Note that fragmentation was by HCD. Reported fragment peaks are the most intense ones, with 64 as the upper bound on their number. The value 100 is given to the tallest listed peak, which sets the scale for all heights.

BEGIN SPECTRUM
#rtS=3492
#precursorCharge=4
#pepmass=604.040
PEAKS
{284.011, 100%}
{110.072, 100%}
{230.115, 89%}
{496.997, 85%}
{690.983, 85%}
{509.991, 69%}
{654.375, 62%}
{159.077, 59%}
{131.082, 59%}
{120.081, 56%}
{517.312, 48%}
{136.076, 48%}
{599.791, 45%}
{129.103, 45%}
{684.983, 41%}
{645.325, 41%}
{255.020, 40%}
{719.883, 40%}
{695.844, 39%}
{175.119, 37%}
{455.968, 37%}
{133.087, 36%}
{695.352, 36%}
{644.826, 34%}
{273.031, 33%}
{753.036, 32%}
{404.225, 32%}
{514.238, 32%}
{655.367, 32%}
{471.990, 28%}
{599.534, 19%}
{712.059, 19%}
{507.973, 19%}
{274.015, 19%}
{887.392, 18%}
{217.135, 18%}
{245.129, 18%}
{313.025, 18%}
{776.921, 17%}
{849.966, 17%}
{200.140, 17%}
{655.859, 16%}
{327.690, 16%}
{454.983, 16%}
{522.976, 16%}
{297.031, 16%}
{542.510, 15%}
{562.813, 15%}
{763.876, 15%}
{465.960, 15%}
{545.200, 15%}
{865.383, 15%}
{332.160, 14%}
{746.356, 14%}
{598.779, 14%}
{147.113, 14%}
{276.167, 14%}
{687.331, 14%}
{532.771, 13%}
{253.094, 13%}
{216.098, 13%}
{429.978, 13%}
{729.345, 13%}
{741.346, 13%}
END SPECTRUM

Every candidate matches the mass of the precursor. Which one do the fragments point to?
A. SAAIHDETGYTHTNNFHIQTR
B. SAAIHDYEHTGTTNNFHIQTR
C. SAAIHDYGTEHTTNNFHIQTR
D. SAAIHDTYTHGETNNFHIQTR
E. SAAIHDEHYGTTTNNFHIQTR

Choice B, SAAIHDYEHTGTTNNFHIQTR. Matches (b and y ions) = 9 for A, 13 for B, 9 for C, 9 for D and 10 for E.

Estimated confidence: almost certain, 99%
Peaks accounted for:
110.072	imm. H
120.081	imm. F
131.082	a(2)
136.076	imm. Y
159.077	b(2)
175.119	y(1)
216.098	int. TN
230.115	b(3)
253.094	int. HD
276.167	y(2)
327.690	y(5)^2
404.225	y(3)
517.312	y(4)
545.200	int. HDYE
599.534	p-H2O^4
599.791	p-NH3^4
644.826	y(11)^2
645.325	y(11)^2 13C
654.375	y(5)
690.983	y(17)^3
695.352	y(12)^2
763.876	y(13)^2
887.392	b(8)